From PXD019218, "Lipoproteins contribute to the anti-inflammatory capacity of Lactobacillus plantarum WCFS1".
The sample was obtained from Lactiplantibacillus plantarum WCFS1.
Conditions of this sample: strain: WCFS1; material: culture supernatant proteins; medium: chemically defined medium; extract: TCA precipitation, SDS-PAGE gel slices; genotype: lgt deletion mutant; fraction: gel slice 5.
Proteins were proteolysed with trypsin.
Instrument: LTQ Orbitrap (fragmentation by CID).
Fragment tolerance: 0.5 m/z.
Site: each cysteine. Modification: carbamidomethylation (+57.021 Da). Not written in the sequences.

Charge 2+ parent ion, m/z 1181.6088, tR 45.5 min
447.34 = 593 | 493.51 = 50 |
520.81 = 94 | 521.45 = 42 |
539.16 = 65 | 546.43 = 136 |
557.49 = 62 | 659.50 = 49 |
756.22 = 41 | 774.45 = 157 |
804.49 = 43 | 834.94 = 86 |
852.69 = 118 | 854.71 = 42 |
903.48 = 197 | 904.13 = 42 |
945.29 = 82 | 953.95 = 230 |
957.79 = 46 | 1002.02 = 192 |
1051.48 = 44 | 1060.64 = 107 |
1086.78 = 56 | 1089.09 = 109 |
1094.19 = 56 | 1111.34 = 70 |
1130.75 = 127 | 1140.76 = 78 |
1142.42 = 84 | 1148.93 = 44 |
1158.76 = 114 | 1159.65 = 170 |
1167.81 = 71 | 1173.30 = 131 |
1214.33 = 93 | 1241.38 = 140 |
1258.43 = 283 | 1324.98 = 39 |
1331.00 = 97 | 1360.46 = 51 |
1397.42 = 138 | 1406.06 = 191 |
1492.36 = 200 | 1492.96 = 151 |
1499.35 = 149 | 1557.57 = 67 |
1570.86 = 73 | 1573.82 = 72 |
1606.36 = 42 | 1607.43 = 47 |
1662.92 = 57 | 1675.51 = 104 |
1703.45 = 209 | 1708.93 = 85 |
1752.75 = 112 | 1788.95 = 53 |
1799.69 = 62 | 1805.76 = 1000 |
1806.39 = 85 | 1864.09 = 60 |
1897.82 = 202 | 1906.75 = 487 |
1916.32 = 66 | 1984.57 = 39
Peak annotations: 1805.76 -> y16 | 447.34 -> y4 | 1906.75 -> y17 | 1258.43 -> y11 | 953.95 -> y17++ | 1897.82 -> b18-H2O | 903.48 -> y16++ | 774.45 -> y7 | 1492.96 -> y13 | 546.43 -> y5 | 1130.75 -> y10 | 1708.93 -> y15 | 945.29 -> y17-H2O++ | 1570.86 -> b15-H2O | 539.16 -> b6-H2O | 557.49 -> b6 | 1086.78 -> b11-H2O | 659.50 -> y6 | 804.49 -> y14++
Candidate peptides:
1. LGATITPTDSFQQS(fo)IDLVSQGR (85%)
Elemental formula: C101H164N28O37; Calculated mass: 2361.1812 Da; Mass error: +9.2 ppm; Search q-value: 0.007; Protein: Cystine ABC transporter, substrate binding protein (lp_3209, F9UTB5); Protein's organism: Lactiplantibacillus plantarum; Precursor neutral mass: 2361.203 Da; Order not fixed by the main ion series: L1-I5, S10-F11, Q13-I15, S19-R22